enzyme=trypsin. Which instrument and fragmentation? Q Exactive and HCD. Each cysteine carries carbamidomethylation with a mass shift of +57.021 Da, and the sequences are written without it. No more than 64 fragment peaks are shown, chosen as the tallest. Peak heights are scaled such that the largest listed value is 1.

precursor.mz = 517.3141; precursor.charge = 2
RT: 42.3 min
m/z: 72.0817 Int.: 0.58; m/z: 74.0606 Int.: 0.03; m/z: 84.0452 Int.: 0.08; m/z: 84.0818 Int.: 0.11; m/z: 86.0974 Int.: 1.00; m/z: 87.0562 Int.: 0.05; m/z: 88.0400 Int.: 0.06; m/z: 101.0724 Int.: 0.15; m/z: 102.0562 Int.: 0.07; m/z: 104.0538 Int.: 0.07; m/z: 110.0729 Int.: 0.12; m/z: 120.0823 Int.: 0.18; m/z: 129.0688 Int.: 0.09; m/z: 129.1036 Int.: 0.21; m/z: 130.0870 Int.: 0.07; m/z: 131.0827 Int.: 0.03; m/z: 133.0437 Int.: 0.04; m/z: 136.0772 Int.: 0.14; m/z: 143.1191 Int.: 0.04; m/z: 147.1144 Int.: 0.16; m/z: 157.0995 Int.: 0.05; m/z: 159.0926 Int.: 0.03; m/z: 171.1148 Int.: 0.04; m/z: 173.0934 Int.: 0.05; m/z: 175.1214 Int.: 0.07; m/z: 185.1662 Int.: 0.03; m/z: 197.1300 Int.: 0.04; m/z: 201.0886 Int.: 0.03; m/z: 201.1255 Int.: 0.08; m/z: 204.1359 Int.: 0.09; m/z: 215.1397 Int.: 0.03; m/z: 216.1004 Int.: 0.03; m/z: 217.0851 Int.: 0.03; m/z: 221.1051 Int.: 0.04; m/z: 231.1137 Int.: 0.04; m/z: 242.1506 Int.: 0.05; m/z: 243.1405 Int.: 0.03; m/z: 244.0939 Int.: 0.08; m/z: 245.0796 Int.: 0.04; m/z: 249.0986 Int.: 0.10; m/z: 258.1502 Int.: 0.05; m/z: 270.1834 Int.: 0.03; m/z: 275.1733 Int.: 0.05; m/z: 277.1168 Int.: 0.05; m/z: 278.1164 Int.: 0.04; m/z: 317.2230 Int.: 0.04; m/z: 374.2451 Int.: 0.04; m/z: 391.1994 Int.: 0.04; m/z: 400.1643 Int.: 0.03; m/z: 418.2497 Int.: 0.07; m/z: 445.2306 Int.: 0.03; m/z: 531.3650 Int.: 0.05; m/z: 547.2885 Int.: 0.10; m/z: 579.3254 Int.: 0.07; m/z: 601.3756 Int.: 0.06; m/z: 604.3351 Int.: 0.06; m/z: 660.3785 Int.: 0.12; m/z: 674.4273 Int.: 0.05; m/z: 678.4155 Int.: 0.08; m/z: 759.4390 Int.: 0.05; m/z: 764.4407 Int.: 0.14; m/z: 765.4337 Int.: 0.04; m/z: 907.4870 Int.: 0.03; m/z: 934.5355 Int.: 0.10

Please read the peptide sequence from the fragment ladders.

The precursor ion (m/z 517.3141, charge 2+) has a neutral mass of 1032.614 Da.

The y ladder begins at 19.018 (water plus a proton) and is read from the C-terminus:
y1 147.1144: +128.0966 = K
y2 275.1733: +128.0589 = Q
y3 374.2451: +99.0718 = V
y5 601.3756: +227.1305 = a mass that would fit A + R, or L/I + N, or Q + V
y6 764.4407: +163.0651 = Y
y8 934.5355: +170.0948 = a mass that would fit A + V, or G + L/I
From the last y ion to the intact peptide (MH+): 99.09 = V

Here is the b series, read from the N-terminus and starting from a proton (1.007):
b(n) 157.0995: +156.0922 = a mass that would fit R, or G + V
b(n) 270.1834: +113.0839 = L/I
b(n) 547.2885: +277.1051 = a mass that would fit N + Y
b(n) 660.3785: +113.0900 = L/I
b(n) 759.4390: +99.0605 = V
Subtracting water and the last b ion from MH+: 256.17 = a mass that would fit K + K, or K + Q

From b 157.0995, y 934.5355 and the neutral mass: 57.01 = G
From b 547.2885, y 601.3756 and the neutral mass: 114.04 = N

We match the spectrum to VGIYNLVQK, calculated mass 1032.597 Da. Caveat: nothing in these steps tells L from I.

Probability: 0.99
Ions assigned: 86.10 [imm L/I] | 72.08 [imm V] | 129.10 [a2] | 147.11 [y1] | 101.07 [imm Q] | 136.08 [imm Y] | 764.44 [y6] | 660.38 [b6] | 84.08 [imm K-NH3] | 934.54 [y8] | 547.29 [b5] | 84.05 [imm Q-NH3] | 130.09 [y1-NH3] | 601.38 [y5] | 759.44 [b7] | 258.15 [y2-NH3] | 275.17 [y2] | 87.06 [imm N] | 157.10 [b2] | 374.25 [y3] | 391.20 [internal IYN] | 143.12 [internal GI-CO] | 171.11 [internal GI] | 278.12 [internal YN] | 270.18 [b3]